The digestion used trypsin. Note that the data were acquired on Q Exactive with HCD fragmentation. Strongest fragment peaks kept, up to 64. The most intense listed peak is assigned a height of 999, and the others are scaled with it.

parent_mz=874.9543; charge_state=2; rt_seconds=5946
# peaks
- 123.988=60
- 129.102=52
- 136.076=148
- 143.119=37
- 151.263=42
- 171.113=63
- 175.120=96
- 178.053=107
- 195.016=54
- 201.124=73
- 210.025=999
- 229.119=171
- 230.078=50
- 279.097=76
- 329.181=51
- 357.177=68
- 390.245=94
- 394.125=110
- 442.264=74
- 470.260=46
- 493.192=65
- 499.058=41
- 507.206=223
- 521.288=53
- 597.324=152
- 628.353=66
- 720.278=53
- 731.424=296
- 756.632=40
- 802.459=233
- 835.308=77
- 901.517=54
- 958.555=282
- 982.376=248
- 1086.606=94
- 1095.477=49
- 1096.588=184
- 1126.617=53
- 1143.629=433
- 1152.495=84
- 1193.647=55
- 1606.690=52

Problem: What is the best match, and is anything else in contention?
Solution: IDYDVGQGVAPLMSRK, probability 0.99

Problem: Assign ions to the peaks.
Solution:
* 129.102 = y1-H2O
* 136.076 = Imm-Y
* 143.119 = internal-VA-CO
* 171.113 = internal-VA
* 201.124 = a2
* 229.119 = b2
* 279.097 = internal-DY
* 390.245 = y3
* 394.125 = internal-DYD
* 442.264 = y8-H2O++
* 493.192 = internal-DYDV
* 507.206 = b4
* 521.288 = y4
* 731.424 = y6
* 802.459 = y7
* 901.517 = y8
* 958.555 = y9
* 1086.606 = y10
* 1126.617 = y11-NH3
* 1143.629 = y11